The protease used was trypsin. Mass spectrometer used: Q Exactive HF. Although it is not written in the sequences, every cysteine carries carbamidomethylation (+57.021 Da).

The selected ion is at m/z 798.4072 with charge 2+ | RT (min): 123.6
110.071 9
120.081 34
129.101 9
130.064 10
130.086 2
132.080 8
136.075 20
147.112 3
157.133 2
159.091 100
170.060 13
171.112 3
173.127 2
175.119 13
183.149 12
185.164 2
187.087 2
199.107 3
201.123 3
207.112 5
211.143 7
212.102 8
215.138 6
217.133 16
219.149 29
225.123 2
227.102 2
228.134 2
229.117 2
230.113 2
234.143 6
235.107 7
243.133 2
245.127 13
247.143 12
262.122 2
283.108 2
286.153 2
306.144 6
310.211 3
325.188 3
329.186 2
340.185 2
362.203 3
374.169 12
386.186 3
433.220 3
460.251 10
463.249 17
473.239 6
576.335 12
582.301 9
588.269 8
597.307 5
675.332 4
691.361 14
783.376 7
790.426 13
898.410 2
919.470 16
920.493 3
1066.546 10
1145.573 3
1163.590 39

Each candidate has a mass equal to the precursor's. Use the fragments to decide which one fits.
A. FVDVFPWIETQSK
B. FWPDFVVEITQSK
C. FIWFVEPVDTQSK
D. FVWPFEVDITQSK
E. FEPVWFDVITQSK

D; FVWPFEVDITQSK. Match counts for b and y ions: 6 for A, 5 for B, 5 for C, 14 for D and 8 for E.

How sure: 99%
Peaks accounted for: imm F (120.08) | y1-H2O (129.10) | y1-NH3 (130.09) | y1 (147.11) | imm W (159.09) | int(EV-CO) (201.12) | int(TQ-H2O) (212.10) | int(IT) (215.14) | int(PF-CO) (217.13) | a2 (219.15) | int(EV) (229.12) | int(TQ) (230.11) | y2 (234.14) | int(PF) (245.13) | b2 (247.14) | int(VW) (286.15) | y3 (362.20) | int(PFE) (374.17) | b3 (433.22) | y4 (463.25) | int(PFEV) (473.24) | y5 (576.34) | y10++ (582.30) | int(PFEVD) (588.27) | y11++ (675.33) | y6 (691.36) | y7 (790.43) | y8 (919.47) | y9 (1066.55) | y10-H2O (1145.57) | y10 (1163.59)